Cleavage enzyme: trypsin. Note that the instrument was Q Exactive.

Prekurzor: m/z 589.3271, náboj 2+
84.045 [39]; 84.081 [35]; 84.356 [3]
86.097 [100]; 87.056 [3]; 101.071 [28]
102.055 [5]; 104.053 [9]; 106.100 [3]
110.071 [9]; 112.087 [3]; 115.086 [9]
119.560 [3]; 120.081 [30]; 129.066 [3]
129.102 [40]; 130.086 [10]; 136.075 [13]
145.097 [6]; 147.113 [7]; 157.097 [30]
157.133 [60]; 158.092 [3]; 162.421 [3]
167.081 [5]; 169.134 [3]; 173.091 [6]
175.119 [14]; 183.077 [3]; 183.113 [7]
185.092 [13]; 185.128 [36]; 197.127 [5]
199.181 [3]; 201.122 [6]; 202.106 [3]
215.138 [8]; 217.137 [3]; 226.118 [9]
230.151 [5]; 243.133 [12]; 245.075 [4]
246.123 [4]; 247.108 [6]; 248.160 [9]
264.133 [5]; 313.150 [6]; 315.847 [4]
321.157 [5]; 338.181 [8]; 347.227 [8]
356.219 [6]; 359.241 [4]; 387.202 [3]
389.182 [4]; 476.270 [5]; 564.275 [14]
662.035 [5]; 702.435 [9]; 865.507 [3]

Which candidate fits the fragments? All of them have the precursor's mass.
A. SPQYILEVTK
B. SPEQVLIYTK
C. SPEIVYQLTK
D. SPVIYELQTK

It is A, SPQYILEVTK.

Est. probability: 0.99
Annotated peaks: 147.113 (y1); 248.160 (y2); 347.227 (y3); 476.270 (y4); 702.435 (y6); 865.507 (y7); 185.092 (b2); 313.150 (b3); 129.102 (y1-H2O); 130.086 (y1-NH3); 230.151 (y2-H2O); 167.081 (b2-H2O); 157.097 (a2); 356.219 (internal-ILE); 389.182 (internal-PQY); 84.045 (immonium E-H2O); 84.081 (immonium K-NH3); 86.097 (immonium L/I); 101.071 (immonium Q); 102.055 (immonium E); 136.075 (immonium Y)